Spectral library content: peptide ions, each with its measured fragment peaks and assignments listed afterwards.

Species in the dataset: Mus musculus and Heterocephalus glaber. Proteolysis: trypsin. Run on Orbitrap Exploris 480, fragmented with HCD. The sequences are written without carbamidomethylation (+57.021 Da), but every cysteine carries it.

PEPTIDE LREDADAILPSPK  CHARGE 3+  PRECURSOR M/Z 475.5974
```text
771.3636/1.000 <b7>
700.3246/0.900 <b6>
428.2515/0.730 <y4>
244.1657/0.572 <y2>
541.3358/0.529 <y5>
129.1024/0.448 <y1-H2O>
173.1284/0.445
359.1932/0.431
884.4457/0.389 <b8>
169.1335/0.388
755.3905/0.387
751.3827/0.360
410.2415/0.255 <y4-H2O>
147.1131/0.238 <y1>
856.4608/0.236
120.0809/0.231
467.2244/0.215
691.3911/0.211
687.3834/0.210
498.2378/0.208
227.9293/0.208
703.4414/0.196
338.1819/0.195
341.1837/0.189
514.2639/0.183 <b4>
529.2972/0.176
378.1996/0.171
219.1499/0.166
331.1983/0.165 <y3>
347.6842/0.154
444.2556/0.149
585.2977/0.149 <b5>
197.1284/0.148
227.9613/0.138
850.5103/0.132
262.1401/0.132
226.1552/0.131 <y2-H2O>
130.0865/0.129 <y1-NH3>
175.1194/0.120
682.2994/0.116
654.4248/0.109 <y6>
199.1081/0.101
597.3092/0.101
626.3219/0.100
201.1236/0.100
854.4553/0.096
654.3176/0.093
427.7335/0.093
313.6662/0.090
449.2148/0.088
658.3485/0.087
351.1667/0.086
254.1507/0.083
370.2091/0.082
384.2058/0.080
694.3782/0.077
155.0820/0.077
185.0925/0.074
790.4576/0.072
630.3738/0.070
363.1824/0.070
767.4097/0.070
698.3649/0.068
646.2783/0.068
```
Posterior probability: 99%

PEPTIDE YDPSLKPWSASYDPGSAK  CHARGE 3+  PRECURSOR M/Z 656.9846
```text
459.2567/1.000 <y5>
136.0759/0.522 <imm. Y>
1265.5795/0.372 <y12>
129.1024/0.326 <y1-H2O>
251.1031/0.265 <a2>
279.0981/0.200 <b2>
233.0926/0.186
824.3788/0.170 <y8>
807.3336/0.129
574.2841/0.121 <y6>
982.4495/0.118 <y10>
185.0925/0.115 <int PS>
426.2722/0.102 <int PSLK>
895.4169/0.102 <y9>
845.9280/0.098 <y16++>
280.1660/0.095 <int PSL-H2O>
1232.5972/0.095 <b11>
737.3460/0.094 <y7>
298.1762/0.089 <int PSL>
797.4008/0.079 <y15++>
242.1863/0.073 <int LK>
441.2466/0.071 <y5-H2O>
564.2868/0.070 <y16+++>
167.0814/0.061 <int PS-H2O>
207.1129/0.058
284.1400/0.056 <int PW>
633.2971/0.055 <y12++>
130.0657/0.052
697.3427/0.051 <y13++>
935.4247/0.049
227.9594/0.047
313.1509/0.046 <int PGSA>
157.0977/0.044 <int PS-CO>
341.2098/0.041
616.8049/0.041 <b11++>
1135.5300/0.040
633.8235/0.040
223.1084/0.039
227.9270/0.038
709.4051/0.037 <int PSLKPW>
256.1445/0.037 <int PW-CO>
218.1510/0.035 <y2>
440.2396/0.035
867.4755/0.034
362.2027/0.034 <y4>
434.2407/0.033
1168.5199/0.033 <y11>
398.7197/0.031
371.1734/0.031 <int PWS>
796.4310/0.030
147.1131/0.030 <y1>
567.7663/0.030
384.7246/0.029
854.4112/0.029
477.7567/0.029
954.5036/0.028
331.1605/0.028
789.3216/0.027
783.3817/0.025
355.2070/0.025
936.4548/0.024
624.2983/0.024
366.1280/0.024 <int SYD>
295.1397/0.023
```
Posterior probability: 99%

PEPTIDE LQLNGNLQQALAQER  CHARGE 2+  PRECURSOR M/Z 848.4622
```text
242.1505/1.000 <b2>
227.9439/0.927
943.4973/0.670 <y8>
815.4363/0.597 <y7>
1227.6489/0.565 <y11>
503.2581/0.533 <y4>
1341.6897/0.492 <y12>
1454.7797/0.478 <y13>
687.3817/0.463 <y6>
1056.5765/0.377 <y9>
616.3407/0.359 <y5>
131.1183/0.282
1170.6249/0.244 <y10>
926.4769/0.185 <y8-NH3>
225.1239/0.173 <b2-NH3>
432.2223/0.170 <y3>
175.1194/0.168 <y1>
304.1617/0.162 <y2>
850.3641/0.152
623.3209/0.135 <b6-NH3>
129.1026/0.131
1352.6342/0.121
1324.6459/0.118
775.4214/0.109
1325.6663/0.105
1437.7445/0.105 <y13-NH3>
1456.7651/0.104
512.2887/0.104
382.1732/0.104
120.0817/0.099
214.1560/0.098 <a2>
355.2352/0.094 <b3>
399.1989/0.094 <int LNGN>
798.4078/0.092 <y7-NH3>
640.3453/0.090 <b6>
510.2386/0.089
782.9210/0.086 <y14-H2O++>
493.2049/0.085
1210.6224/0.085 <y11-NH3>
110.0713/0.085
200.1053/0.085 <int QA>
595.3140/0.082
721.3151/0.082
963.4416/0.081
719.3781/0.078 <y13-NH3++>
905.4446/0.077
495.2576/0.077
797.4398/0.073
313.1902/0.067 <int QAL>
634.2681/0.066
228.1356/0.065 <int LN>
310.2140/0.064
336.2008/0.060
190.4753/0.057
120.9146/0.057
152.1091/0.056
257.9538/0.055
```
Posterior probability: 99%